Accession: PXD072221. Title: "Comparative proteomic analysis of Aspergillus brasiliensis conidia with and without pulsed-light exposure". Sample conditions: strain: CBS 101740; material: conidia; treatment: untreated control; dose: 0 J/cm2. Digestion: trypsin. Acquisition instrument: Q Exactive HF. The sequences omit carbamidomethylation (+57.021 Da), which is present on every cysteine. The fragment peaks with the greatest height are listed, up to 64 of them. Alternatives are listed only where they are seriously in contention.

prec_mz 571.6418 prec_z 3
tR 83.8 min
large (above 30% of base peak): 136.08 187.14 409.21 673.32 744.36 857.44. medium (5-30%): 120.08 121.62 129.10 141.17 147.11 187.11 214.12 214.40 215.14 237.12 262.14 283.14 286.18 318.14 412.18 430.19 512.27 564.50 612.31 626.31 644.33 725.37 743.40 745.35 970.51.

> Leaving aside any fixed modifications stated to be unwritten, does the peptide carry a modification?
None.

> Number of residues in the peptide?
It contains 15 residues.

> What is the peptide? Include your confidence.
TIESVNVIIATYFDK
Chance of being right: 99%

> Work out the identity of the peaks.
120.08 immonium F
129.10 y(1)-H2O
136.08 immonium Y
147.11 y(1)
187.11 internal-SV
187.14 a(2)
214.12 internal-VN
215.14 b(2)
262.14 y(2)
286.18 internal-IAT
409.21 y(3)
430.19 internal-ESVN
512.27 b(5)-H2O
626.31 b(6)-H2O
644.33 b(6)
673.32 y(5)
725.37 b(7)-H2O
743.40 b(7)
744.36 y(6)
857.44 y(7)
970.51 y(8)

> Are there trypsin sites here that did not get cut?
The peptide contains none.

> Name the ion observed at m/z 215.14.
The identity of the m/z 215.14 peak is b(2): the first 2 residues (TI), charge 1+.

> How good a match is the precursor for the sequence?
A theoretical m/z of 571.6417 puts the error at +0.2 ppm.

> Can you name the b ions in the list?
b2, b6 and b7.